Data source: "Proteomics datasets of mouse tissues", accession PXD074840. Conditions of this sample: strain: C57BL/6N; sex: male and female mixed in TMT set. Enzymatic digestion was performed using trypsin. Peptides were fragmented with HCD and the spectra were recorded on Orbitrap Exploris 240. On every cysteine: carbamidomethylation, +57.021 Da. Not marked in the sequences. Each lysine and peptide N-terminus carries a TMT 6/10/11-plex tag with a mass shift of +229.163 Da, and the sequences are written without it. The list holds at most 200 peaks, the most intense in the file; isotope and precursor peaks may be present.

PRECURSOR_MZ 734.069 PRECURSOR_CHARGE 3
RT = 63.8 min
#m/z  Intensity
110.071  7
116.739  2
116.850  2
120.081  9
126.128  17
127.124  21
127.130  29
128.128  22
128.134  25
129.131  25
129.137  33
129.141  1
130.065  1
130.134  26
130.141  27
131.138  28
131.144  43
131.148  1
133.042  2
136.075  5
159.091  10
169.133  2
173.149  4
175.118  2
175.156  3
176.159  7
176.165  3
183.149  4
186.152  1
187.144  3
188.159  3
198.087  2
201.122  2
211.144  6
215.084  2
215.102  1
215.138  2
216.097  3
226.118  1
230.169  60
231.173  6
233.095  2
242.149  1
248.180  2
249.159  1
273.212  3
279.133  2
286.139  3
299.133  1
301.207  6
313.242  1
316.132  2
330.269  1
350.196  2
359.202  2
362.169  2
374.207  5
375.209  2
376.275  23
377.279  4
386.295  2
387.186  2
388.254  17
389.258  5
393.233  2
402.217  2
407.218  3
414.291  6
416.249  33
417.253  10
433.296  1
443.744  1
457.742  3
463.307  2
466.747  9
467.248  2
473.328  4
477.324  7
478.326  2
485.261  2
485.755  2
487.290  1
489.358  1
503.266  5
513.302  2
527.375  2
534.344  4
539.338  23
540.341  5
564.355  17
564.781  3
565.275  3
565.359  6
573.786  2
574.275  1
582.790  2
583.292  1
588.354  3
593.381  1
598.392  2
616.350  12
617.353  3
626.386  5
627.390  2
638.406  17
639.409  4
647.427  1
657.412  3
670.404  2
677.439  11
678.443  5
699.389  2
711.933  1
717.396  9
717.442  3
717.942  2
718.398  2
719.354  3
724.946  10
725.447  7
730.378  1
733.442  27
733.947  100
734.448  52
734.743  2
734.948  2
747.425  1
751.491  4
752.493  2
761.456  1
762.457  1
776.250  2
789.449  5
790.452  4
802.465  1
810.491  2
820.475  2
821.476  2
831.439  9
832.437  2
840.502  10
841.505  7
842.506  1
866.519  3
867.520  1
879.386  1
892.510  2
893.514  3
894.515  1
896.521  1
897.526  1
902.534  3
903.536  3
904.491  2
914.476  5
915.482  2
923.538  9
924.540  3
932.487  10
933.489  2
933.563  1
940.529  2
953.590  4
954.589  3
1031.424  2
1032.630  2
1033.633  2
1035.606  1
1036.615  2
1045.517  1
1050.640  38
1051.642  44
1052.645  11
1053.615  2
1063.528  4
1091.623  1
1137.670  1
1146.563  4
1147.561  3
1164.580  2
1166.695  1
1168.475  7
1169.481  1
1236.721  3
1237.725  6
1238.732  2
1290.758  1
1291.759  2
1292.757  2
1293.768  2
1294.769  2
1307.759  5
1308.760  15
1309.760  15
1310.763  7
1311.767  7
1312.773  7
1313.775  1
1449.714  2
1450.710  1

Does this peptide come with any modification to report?
No, there is none to report.

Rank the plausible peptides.
GDTITNTMTLGDIVYK
Est. probability: 0.99

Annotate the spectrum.
y1 376.275, y2 539.338, y3 638.406, y4 751.491, y5 866.519, y6 923.538, y7 1036.615, y8 1137.670, b2 402.217, b3 503.266, b4 616.350, b5 717.396, b6 831.439, b7 932.487, b8 1063.528, b9 1164.580, b12 1449.714, b5-H2O 699.389, b7-H2O 914.476, b8-H2O 1045.517, b9-H2O 1146.563, a4 588.354, a7 904.491, int(LGD) 286.139, int(TLGD) 387.186, Y immonium 136.075, intact tag 230.169, tag reporter 126.128, tag reporter 127.124, tag reporter 127.130, tag reporter 128.128, tag reporter 128.134, tag reporter 129.131, tag reporter 129.137, tag reporter 129.141, tag reporter 130.134, tag reporter 130.141, tag reporter 131.138, tag reporter 131.144, tag reporter 131.148, intact tag M+1 231.173, y1 M+1 377.279, y2 M+1 540.341, b4 M+1 617.353, y3 M+1 639.409, b5 M+1 718.398, y4 M+1 752.493, b6 M+1 832.437, y5 M+1 867.520, b7-H2O M+1 915.482, y6 M+1 924.540, b7 M+1 933.489, b9-H2O M+1 1147.561, b12 M+1 1450.710

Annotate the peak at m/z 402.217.
Identity of m/z 402.217: b2 - the first 2 residues (GD), charge 1+.